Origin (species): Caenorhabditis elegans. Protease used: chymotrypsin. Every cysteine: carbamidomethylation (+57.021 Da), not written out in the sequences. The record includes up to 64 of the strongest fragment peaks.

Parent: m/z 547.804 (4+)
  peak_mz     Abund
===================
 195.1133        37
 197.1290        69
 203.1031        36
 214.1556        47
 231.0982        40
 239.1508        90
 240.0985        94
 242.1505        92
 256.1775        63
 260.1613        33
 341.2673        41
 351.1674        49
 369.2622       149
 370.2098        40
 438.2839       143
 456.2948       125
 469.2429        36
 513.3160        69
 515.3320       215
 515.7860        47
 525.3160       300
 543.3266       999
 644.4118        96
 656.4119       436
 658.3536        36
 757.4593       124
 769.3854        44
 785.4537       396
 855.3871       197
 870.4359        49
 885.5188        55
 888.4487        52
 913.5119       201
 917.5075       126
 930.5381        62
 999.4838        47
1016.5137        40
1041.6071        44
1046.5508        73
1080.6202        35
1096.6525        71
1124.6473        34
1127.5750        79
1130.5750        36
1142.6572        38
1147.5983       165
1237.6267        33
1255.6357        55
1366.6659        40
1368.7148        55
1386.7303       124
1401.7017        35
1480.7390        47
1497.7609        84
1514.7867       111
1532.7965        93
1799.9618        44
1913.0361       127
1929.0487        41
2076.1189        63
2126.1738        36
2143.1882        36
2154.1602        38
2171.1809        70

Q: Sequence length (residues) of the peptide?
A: The peptide is 19 residues long.

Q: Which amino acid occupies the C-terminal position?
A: L/I (leucine or isoleucine).

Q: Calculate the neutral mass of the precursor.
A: The calculation (m/z − 1.00728) × 4 returns 2187.187 Da.

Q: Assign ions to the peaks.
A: 260.16: y2+, 644.41: y5+, 917.51: y8+, 1046.55: y9+, 1147.60: y10+, 1532.80: y13+, 256.18: b2+, 369.26: b3+, 456.29: b4+, 543.33: b5+, 656.41: b6+, 785.45: b7+, 913.51: b8+, 1041.61: b9+, 1142.66: b10+, 1929.05: b17+, 242.15: y2-H2O+, 370.21: y3-H2O+, 1130.58: y10-NH3+, 1386.73: y12-NH3+, 1514.79: y13-H2O+, 239.15: b2-NH3+, 438.28: b4-H2O+, 525.32: b5-H2O+, 1124.65: b10-H2O+, 341.27: a3+, 515.33: a5+, 757.46: a7+, 885.52: a8+, 203.10: internal-TE-CO, 231.10: internal-TE, 513.32: internal-KKQQ

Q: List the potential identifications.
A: RVISSIEQKTEGSEKKQQL
How sure: 99%
Other candidates: none found

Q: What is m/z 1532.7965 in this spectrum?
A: m/z 1532.7965: y13+, the last 13 residues (EQKTEGSEKKQQL), charge 1+.